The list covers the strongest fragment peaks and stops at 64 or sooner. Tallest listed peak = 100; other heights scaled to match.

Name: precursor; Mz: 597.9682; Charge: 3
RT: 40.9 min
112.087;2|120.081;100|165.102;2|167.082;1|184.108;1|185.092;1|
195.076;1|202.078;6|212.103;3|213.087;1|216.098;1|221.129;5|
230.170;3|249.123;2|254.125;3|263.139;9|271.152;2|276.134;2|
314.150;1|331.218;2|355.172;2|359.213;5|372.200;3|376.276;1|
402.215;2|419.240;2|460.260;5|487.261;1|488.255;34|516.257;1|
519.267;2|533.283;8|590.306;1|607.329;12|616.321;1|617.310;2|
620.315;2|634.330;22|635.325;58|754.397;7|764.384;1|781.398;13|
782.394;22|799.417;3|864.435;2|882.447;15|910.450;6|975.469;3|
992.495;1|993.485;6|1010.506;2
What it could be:
1. [TMT6plex]-EEFFQTFTNRPF	very strong, 99%
Modified residues: a TMT 6/10/11-plex tag on the N-terminus
Chemical formula: C82[13C]4H119N18[15N]O23
Calculated mass: 1790.8831 Da
Error: -0.2 ppm
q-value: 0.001
Precursor neutral mass: 1790.883 Da
Residues whose order the peaks leave open: P11-F12
Identified fragments:
263.139 → y2
419.240 → y3
533.283 → y4
634.330 → y5
781.398 → y6
882.447 → y7
1010.506 → y8
359.213 → b1
488.255 → b2
635.325 → b3
782.394 → b4
910.450 → b5
402.215 → y3-NH3
516.257 → y4-NH3
616.321 → y5-H2O
864.435 → y7-H2O
992.495 → y8-H2O
617.310 → b3-H2O
764.384 → b4-H2O
993.485 → b6-H2O
331.218 → a1
460.260 → a2
607.329 → a3
754.397 → a4
216.098 → internal-TN
221.129 → internal-TF-CO
249.123 → internal-TF
271.152 → internal-NR
276.134 → internal-FQ
372.200 → internal-TNR
519.267 → internal-FTNR
112.087 → imm. R-NH3
120.081 → imm. F
230.170 → intact tag

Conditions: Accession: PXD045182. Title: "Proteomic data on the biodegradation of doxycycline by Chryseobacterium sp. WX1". Source organism: Chryseobacterium sp. P567. Digest: trypsin. The instrument in this experiment was Orbitrap Exploris 480; ions were fragmented by HCD.